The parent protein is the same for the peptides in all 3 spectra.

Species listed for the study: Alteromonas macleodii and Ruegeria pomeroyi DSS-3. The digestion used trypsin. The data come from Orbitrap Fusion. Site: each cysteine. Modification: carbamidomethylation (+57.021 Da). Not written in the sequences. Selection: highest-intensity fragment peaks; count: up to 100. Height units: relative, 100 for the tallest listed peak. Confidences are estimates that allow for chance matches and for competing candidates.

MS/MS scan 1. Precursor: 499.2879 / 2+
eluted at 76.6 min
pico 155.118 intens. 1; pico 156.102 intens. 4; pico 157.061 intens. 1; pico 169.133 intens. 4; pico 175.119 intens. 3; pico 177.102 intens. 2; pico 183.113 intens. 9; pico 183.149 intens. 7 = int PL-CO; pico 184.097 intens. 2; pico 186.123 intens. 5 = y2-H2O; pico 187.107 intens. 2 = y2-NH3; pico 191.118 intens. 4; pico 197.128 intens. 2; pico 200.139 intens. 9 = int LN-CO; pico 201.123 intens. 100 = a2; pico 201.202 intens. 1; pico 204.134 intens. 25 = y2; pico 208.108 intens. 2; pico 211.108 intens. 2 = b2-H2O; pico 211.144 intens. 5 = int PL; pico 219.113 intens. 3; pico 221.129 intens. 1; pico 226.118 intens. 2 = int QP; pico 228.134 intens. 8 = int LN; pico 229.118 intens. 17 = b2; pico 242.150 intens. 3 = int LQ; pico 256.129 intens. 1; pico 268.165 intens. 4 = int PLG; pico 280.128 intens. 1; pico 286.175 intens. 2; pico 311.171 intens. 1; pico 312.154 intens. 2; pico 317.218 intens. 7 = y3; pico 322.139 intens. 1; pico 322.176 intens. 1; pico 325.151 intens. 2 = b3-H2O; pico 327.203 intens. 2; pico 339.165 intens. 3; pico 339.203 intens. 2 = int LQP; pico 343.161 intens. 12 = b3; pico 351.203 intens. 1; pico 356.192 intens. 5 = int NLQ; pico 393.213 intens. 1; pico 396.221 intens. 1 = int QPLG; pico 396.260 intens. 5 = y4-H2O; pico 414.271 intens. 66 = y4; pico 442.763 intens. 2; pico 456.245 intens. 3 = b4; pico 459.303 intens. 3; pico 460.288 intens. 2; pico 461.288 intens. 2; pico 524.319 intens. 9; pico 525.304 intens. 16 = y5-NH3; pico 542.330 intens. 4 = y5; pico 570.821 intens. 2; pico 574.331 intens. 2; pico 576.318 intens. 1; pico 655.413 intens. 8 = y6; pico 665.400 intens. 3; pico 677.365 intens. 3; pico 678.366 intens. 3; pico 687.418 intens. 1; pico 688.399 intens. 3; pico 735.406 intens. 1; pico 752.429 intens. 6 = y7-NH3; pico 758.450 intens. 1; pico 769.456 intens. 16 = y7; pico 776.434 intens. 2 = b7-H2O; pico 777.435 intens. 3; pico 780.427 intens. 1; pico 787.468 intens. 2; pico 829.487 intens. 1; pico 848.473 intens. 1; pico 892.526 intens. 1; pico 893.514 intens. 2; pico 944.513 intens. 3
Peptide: DLNLQPLGK (confident)
Further peaks fit a co-eluting peptide: AATNPVDAALDGVRK (3+), giving y4 459.303, y5 574.331, y6 687.418, y7 758.450, y8 829.487, y9 944.513

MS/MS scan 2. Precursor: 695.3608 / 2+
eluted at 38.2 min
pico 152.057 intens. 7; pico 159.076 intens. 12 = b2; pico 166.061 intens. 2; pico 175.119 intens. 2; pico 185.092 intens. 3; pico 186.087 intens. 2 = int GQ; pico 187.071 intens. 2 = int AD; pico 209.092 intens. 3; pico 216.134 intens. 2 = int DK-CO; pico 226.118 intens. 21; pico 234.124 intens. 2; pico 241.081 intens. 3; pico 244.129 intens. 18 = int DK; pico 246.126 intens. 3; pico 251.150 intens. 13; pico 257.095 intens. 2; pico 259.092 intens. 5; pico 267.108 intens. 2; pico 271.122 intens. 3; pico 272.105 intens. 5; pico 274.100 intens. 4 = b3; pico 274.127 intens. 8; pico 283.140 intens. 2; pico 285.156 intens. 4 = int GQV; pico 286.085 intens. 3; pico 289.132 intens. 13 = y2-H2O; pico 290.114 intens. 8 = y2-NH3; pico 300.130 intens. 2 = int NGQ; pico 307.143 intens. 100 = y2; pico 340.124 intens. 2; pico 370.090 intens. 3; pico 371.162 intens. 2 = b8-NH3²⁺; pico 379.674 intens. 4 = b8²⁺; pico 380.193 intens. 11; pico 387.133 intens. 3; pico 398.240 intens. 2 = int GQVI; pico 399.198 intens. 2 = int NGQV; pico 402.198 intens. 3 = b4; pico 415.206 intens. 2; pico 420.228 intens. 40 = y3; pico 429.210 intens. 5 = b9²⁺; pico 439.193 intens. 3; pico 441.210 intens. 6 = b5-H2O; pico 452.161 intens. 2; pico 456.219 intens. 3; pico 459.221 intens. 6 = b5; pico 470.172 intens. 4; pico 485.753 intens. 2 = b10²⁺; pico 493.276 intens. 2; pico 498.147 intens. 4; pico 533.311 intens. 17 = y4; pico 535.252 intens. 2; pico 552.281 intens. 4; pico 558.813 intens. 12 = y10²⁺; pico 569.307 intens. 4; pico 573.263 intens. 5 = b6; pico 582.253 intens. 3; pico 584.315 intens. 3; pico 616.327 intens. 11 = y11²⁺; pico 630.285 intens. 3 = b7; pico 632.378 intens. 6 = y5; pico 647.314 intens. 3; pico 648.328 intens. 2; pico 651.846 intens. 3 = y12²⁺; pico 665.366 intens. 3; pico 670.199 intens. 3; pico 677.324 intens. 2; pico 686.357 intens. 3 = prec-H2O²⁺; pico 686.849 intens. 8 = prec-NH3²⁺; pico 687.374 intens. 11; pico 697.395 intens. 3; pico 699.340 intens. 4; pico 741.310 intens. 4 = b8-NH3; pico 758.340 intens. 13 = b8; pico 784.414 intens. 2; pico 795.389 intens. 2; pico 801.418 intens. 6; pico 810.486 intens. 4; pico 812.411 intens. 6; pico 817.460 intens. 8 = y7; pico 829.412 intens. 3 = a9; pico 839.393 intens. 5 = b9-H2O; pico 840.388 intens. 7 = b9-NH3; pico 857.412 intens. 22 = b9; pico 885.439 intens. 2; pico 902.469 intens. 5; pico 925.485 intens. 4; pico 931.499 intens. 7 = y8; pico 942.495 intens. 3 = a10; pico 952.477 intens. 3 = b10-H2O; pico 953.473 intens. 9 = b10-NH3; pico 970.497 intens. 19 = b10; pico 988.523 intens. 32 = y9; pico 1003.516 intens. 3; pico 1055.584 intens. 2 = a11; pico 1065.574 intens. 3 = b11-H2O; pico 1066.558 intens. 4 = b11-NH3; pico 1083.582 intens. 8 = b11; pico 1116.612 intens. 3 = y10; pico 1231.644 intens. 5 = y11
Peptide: SADKGNGQVIICK (confident)

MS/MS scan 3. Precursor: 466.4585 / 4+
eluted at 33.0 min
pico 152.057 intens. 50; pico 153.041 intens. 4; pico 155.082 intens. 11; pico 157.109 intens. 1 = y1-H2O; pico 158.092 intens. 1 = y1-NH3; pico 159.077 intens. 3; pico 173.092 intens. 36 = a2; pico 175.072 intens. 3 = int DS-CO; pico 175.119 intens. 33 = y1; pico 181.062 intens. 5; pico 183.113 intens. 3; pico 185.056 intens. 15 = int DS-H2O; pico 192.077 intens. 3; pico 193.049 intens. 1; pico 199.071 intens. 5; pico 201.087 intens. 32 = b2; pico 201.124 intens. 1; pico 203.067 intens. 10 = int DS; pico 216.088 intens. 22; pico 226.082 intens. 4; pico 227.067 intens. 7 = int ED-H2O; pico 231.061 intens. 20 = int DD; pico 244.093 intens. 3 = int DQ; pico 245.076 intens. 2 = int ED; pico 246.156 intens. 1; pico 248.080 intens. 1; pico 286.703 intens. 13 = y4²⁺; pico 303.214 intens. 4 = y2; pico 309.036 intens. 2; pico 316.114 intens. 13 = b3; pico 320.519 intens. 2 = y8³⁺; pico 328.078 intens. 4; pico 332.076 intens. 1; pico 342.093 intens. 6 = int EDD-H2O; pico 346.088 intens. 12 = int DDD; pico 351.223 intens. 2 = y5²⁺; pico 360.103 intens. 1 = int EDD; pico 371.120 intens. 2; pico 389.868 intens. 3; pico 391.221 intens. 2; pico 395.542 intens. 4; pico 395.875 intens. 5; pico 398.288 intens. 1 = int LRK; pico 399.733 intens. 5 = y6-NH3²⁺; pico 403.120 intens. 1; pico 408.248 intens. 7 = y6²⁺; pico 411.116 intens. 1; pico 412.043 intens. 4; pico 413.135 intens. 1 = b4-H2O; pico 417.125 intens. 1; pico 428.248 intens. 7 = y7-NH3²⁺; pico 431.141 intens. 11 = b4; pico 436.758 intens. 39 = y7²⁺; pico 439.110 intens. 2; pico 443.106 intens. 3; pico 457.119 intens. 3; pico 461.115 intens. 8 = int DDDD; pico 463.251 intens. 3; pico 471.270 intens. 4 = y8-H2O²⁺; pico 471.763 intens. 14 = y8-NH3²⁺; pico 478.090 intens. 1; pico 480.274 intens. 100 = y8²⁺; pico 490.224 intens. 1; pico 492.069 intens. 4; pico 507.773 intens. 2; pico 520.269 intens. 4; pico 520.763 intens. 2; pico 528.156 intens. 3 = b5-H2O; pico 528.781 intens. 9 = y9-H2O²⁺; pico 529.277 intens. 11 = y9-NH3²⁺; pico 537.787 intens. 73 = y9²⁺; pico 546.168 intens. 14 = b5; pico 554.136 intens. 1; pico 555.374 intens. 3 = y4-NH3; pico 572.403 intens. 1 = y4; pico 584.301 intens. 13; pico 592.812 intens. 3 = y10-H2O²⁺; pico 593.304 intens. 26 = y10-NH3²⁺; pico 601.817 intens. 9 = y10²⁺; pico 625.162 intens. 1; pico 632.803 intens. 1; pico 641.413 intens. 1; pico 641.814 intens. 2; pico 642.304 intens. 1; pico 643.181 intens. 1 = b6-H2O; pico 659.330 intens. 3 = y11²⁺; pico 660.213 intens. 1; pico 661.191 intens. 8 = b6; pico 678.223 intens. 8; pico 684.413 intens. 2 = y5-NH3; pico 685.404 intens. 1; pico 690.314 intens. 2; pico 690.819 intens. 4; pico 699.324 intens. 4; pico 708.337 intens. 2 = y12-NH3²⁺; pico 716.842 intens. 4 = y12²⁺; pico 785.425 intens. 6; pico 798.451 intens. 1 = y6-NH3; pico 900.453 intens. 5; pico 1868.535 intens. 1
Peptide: AEDDDDQDSGNELRKR (confident)

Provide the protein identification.
DNA-binding protein HU, putative (SPO2612, Q5LQ84, Ruegeria pomeroyi).

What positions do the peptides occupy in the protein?
AEDDDDQDSGNELRKR (62-77), DLNLQPLGK (114-122), SADKGNGQVIICK (128-140).

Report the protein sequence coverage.
Residue count: 38 covered of 164 total (23%).